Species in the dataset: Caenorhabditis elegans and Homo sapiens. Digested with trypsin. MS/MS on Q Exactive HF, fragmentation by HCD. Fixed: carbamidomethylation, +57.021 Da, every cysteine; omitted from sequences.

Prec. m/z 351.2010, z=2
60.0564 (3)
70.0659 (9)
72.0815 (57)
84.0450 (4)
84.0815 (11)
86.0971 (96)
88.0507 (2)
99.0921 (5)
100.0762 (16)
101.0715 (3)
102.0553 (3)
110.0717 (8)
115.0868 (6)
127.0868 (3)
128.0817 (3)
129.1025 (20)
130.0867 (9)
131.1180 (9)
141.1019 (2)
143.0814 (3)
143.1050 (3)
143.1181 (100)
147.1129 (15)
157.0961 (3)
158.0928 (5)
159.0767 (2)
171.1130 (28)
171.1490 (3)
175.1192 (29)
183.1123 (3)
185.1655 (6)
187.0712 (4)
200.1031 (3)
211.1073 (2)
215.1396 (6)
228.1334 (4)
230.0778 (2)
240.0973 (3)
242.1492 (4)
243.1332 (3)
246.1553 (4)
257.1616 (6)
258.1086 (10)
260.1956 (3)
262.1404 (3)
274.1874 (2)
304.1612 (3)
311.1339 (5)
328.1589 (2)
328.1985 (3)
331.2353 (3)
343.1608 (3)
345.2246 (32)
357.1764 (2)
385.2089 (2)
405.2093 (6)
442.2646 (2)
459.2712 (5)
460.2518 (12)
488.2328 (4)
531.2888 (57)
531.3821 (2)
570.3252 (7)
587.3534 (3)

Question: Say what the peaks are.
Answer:
ion	m/z
y1 +R	175.1192
y2 +V	274.1874
y3 +A	345.2246
y4 +D	460.2518
y5 +A	531.2888
b2 +AV	171.1130
b3 +A	242.1492
b4 +D	357.1764
y1-NH3	158.0928
y2-NH3	257.1616
y3-NH3	328.1985
a2	143.1181
internal-AD-CO	159.0767
internal-AD	187.0712
internal-ADA	258.1086
Imm-V	72.0815

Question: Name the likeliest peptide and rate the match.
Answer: AVADAVR (highly likely, 95%)

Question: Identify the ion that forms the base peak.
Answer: m/z 143.1181 is labelled a2, which refers to the first 2 residues (AV), charge 1+, minus CO.

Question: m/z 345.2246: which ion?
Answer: m/z 345.2246, ion y3, the last 3 residues (AVR), charge 1+.

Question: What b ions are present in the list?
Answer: b2, b3 and b4.

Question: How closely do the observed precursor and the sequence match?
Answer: Using the theoretical m/z of 351.2007, one obtains an error of +0.9 ppm.